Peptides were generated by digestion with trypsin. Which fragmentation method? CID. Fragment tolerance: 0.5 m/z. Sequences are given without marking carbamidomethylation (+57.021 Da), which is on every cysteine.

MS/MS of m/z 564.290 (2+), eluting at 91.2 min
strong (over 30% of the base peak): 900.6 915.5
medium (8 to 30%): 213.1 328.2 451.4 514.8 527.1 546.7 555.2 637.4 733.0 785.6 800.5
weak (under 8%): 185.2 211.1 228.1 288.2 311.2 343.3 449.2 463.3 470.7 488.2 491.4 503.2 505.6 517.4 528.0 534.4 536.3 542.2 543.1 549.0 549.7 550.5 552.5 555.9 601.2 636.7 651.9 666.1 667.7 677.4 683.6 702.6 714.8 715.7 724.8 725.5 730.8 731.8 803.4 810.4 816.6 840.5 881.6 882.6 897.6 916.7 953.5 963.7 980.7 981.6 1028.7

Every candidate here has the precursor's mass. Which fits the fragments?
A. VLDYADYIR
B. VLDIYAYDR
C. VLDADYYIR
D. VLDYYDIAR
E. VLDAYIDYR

The answer is A. Series b and y, matched ions: 13 for A, 7 for B, 11 for C, 10 for D and 7 for E.

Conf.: firm
Peak annotations: {"185.2": "a(2)", "213.1": "b(2)", "328.2": "b(3)", "451.4": "y(3)", "491.4": "b(4)", "514.8": "y(8)++", "555.2": "p-H2O++", "637.4": "y(5)", "677.4": "b(6)", "800.5": "y(6)", "840.5": "b(7)", "915.5": "y(7)", "916.7": "y(7) isotope", "953.5": "b(8)", "1028.7": "y(8)"}